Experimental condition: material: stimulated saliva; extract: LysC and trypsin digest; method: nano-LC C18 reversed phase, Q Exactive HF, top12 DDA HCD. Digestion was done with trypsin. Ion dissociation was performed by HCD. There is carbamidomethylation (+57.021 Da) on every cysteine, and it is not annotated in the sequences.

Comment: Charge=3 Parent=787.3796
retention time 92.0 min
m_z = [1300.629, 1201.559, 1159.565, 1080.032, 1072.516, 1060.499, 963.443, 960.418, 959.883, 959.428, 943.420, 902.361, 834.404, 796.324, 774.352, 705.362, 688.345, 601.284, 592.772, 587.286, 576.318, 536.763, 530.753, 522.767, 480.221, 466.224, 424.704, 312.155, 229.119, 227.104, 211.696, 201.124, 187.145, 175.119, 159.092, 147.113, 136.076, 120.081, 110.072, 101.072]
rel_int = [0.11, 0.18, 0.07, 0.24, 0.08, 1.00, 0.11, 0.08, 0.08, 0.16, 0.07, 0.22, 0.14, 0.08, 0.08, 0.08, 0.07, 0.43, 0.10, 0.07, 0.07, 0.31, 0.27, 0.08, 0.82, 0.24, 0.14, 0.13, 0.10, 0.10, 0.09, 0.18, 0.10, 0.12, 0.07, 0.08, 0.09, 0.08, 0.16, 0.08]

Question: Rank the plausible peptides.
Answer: HLEHQEGQLEVPEEQ(+0.98)MGQLK
Estimated probability: 0.95
Other possibilities: none in contention

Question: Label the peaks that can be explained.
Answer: {"y1": 147.113, "y5": 576.318, "y6": 705.362, "y7": 834.404, "y8": 963.443, "y9": 1060.499, "y9++": 530.753, "y10": 1159.565, "b6": 774.352, "b8": 959.428, "b8++": 480.221, "b9": 1072.516, "b9++": 536.763, "b10": 1201.559, "b10++": 601.284, "b11": 1300.629, "b10-NH3++": 592.772, "EV-CO internal": 201.124, "PE internal": 227.104, "EV internal": 229.119, "immonium Q": 101.072, "immonium H": 110.072}

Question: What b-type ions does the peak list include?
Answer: b6, b8, b9, b10 and b11.

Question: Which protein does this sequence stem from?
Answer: Involucrin (IVL, P07476), residues 265 to 284.